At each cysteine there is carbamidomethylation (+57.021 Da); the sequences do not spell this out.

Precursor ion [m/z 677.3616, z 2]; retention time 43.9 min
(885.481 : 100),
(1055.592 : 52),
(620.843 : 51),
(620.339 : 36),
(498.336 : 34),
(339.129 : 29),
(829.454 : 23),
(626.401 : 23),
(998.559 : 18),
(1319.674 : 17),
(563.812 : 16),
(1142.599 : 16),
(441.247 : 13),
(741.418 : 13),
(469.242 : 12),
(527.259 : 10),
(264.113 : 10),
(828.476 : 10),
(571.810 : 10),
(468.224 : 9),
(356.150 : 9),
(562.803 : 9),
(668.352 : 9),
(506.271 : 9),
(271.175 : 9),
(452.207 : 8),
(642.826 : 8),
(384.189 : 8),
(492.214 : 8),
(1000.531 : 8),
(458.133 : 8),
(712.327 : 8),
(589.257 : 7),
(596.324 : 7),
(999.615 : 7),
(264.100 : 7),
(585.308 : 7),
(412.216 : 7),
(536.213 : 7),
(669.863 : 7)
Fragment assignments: 498.34 is y4, 626.40 is y5, 741.42 is y6, 885.48 is y8, 998.56 is y9, 1055.59 is y10, 1142.60 is y11, 571.81 is y11++, 620.34 is y12++, 356.15 is b4, 469.24 is b5, 271.18 is y2-NH3, 562.80 is y11-H2O++, 339.13 is b4-NH3, 452.21 is b5-NH3, 441.25 is a5, 668.35 is precursor-H2O++, 412.22 is internal PSGLG, 620.84 is y12++ isotope
Leading candidate: NPSGLGSDQPILR 99%
Precursor error: +2.8 ppm; Source protein: SusC-like TonB-dependent receptor (Fjoh_3802, A5FDB2); Location: 259-271; Taxon: Flavobacterium johnsoniae; Observed mass: 1352.709 Da; Stretches of unproven order: G6-S7, P10-R13

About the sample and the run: The biological source of the sample is Flavobacterium johnsoniae. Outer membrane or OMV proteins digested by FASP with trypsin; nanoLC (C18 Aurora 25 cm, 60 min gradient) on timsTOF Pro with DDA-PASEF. The sample: medium: CYE medium. Digested with trypsin. Run on timsTOF Pro.